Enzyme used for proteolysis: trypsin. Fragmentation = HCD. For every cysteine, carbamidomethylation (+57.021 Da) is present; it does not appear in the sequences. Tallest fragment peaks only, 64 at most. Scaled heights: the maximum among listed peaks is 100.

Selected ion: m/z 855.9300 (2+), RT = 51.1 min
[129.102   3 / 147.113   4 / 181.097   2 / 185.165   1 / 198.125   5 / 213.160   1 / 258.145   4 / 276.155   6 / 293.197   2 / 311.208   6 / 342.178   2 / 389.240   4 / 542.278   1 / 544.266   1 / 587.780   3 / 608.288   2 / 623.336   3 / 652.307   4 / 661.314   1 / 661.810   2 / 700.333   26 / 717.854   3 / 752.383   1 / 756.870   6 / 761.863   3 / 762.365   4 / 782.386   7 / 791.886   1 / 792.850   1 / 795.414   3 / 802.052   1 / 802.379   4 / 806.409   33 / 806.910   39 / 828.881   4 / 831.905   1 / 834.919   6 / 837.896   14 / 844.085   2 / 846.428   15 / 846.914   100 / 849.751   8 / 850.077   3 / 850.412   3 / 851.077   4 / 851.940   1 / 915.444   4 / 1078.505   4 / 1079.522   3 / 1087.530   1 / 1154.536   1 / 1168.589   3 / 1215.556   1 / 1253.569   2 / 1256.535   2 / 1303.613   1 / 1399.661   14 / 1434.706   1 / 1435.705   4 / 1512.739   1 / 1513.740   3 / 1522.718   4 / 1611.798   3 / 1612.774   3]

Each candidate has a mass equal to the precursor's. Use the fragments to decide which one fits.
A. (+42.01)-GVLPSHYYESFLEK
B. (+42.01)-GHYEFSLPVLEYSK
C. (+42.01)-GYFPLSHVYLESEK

Answer A: (+42.01)-GVLPSHYYESFLEK.

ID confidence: high
Peak identities:
- y1-18, 129.102
- y1, 147.113
- b2-18, 181.097
- internal-VL-28, 185.165
- internal-VL, 213.160
- y2-18, 258.145
- y2, 276.155
- y3, 389.240
- y9^2, 608.288
- y5, 623.336
- b11^2, 661.810
- y11^2, 700.333
- y6, 752.383
- y12^2, 756.870
- y13^2, 806.409
- y13^2 13C, 806.910
- parent-18^2, 846.914
- y7, 915.444
- y8, 1078.505
- y9, 1215.556
- y11, 1399.661
- b12, 1435.705
- y12, 1512.739
- y13, 1611.798